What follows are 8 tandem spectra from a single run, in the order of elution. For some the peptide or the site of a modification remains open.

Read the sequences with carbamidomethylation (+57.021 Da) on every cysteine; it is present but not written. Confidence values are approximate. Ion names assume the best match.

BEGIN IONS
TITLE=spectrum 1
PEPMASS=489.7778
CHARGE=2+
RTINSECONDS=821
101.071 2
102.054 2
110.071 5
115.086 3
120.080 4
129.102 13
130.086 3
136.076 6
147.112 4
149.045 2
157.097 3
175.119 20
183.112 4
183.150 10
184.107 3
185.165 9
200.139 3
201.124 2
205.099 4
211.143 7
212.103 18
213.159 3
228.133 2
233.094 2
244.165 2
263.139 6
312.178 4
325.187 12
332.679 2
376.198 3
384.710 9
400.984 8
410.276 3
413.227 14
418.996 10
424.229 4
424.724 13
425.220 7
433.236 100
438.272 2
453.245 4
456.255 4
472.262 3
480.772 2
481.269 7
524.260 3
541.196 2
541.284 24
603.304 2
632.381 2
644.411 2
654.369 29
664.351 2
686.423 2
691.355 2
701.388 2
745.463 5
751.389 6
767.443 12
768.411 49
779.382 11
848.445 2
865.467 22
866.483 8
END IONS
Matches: no reliable match
Measured neutral mass: 977.541 Da

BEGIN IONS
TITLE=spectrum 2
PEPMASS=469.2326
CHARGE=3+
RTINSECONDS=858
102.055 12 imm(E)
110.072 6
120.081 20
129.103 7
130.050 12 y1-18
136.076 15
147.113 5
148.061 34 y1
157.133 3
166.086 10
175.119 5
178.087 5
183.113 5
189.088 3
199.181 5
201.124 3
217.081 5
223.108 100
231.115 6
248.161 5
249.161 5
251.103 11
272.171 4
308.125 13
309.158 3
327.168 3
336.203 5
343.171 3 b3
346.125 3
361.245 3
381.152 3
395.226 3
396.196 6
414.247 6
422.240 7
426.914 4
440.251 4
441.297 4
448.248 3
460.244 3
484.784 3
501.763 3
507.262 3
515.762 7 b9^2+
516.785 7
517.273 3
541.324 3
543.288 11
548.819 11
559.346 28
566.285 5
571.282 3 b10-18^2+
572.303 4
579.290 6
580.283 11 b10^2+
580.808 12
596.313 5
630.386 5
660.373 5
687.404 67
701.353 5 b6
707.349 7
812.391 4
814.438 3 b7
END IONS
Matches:
* RADKTELSEEVE, 90%
Backbone bonds with an ion: 6 of 11; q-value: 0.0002; Organism: Vibrio cholerae; Measured neutral mass: 1404.676 Da
Probable co-eluting peptide: SYGAPTITK [z=2] - y1 147.113, y2 248.161, b2 251.103, b3 308.125, y3 361.245, y5 559.346, y6 630.386, y7 687.404

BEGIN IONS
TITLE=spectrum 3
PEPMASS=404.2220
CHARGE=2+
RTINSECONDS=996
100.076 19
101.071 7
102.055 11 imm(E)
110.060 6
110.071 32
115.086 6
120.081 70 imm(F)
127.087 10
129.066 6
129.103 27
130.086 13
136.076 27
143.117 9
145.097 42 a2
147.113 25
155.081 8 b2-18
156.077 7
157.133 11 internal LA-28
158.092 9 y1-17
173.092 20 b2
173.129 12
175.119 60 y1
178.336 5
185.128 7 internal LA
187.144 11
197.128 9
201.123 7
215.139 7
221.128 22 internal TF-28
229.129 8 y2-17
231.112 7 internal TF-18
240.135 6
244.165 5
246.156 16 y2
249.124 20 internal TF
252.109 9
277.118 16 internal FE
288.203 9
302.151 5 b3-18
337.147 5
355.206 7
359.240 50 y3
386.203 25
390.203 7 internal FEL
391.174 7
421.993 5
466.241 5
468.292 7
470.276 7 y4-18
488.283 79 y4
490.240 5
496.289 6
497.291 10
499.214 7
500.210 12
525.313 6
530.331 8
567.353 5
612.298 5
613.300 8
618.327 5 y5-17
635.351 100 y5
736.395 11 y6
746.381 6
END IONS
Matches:
* ATFELAR, 98%
Backbone bonds with an ion: 6 of 6; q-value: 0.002; Organism: Vibrio cholerae; Measured neutral mass: 806.429 Da

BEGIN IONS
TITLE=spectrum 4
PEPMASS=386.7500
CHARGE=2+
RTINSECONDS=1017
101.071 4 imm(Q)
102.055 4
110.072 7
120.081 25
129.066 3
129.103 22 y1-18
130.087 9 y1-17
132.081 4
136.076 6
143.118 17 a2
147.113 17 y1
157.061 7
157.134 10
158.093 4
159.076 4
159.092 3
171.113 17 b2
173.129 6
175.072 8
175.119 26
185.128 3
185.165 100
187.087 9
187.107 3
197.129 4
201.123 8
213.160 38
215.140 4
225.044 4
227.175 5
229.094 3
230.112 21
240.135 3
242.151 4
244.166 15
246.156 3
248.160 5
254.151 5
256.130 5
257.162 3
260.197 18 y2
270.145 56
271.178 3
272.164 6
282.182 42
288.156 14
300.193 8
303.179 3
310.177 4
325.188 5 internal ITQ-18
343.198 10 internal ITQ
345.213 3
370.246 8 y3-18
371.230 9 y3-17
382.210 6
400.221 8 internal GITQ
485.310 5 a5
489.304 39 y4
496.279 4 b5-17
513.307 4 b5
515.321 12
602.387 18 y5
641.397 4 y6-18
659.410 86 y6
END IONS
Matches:
* LGITQLK, 85%
Backbone bonds with an ion: 5 of 6; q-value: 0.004; Organism: Vibrio cholerae; Measured neutral mass: 771.485 Da

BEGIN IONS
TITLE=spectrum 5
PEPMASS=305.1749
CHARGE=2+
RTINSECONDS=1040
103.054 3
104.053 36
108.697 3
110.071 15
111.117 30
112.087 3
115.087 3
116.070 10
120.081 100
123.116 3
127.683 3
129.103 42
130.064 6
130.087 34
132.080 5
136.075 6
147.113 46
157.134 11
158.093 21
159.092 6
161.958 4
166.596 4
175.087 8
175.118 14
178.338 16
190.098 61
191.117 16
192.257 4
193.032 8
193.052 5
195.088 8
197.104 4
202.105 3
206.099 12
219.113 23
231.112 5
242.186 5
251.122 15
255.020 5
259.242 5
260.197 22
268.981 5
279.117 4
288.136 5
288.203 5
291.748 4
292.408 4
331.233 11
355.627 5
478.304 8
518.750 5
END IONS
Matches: none found
Measured neutral mass: 608.335 Da

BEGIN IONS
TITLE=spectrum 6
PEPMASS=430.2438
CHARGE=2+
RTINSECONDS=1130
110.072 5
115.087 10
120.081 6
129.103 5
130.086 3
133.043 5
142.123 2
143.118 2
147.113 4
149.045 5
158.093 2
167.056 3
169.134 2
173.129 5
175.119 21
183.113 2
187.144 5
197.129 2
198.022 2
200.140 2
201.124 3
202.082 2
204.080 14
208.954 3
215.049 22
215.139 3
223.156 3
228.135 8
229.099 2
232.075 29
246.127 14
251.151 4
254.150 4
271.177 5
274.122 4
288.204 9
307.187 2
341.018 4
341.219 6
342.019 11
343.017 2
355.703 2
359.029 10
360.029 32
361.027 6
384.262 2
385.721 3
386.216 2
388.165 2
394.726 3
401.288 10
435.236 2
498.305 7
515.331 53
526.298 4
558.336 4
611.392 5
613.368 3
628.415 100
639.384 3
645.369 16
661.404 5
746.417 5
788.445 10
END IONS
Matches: no confident match
Measured neutral mass: 858.473 Da

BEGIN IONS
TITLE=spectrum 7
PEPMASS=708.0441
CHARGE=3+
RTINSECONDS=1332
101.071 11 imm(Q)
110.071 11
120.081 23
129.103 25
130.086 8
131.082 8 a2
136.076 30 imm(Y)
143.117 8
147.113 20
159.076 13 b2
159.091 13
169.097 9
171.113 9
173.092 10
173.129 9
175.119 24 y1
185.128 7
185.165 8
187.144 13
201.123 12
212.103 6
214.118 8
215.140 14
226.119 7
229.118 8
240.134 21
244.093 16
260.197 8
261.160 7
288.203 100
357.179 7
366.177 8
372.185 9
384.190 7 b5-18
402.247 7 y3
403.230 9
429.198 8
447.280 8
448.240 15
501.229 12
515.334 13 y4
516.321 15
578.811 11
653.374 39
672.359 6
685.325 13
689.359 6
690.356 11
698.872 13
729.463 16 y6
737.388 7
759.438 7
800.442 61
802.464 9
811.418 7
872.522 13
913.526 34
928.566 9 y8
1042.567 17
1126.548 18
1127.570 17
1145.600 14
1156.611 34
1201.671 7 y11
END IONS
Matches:
* SATAAYQEVTATQATLLINR, 90%
Backbone bonds with an ion: 7 of 19; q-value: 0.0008; Organism: Vibrio cholerae; Measured neutral mass: 2121.110 Da

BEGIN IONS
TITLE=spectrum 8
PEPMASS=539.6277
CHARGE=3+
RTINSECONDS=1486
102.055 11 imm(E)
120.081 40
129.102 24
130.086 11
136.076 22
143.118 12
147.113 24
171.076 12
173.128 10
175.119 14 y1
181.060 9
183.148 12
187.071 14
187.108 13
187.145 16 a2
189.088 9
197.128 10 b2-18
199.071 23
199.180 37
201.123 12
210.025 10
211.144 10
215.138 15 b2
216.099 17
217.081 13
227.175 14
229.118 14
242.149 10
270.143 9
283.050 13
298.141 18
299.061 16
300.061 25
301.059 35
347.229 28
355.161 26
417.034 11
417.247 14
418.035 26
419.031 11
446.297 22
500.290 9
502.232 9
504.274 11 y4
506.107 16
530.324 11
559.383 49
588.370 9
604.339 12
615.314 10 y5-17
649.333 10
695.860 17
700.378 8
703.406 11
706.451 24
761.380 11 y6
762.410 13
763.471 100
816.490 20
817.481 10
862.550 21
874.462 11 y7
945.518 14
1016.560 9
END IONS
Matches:
* TLLAMAAALEQTVER, 90%
Backbone bonds with an ion: 5 of 14; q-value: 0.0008; Organism: Vibrio cholerae; Measured neutral mass: 1615.861 Da
Probable co-eluting peptide: ESVGFLVTVK [z=2] - y1 147.113, b2 217.081, y3 347.229, y4 446.297, y5 559.383, y6 706.451, y7 763.471

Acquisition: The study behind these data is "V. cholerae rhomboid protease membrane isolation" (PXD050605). Species sampled: Vibrio cholerae O1 biovar El Tor str. N16961. Protein cleavage by trypsin. Spectra from Orbitrap Fusion Lumos.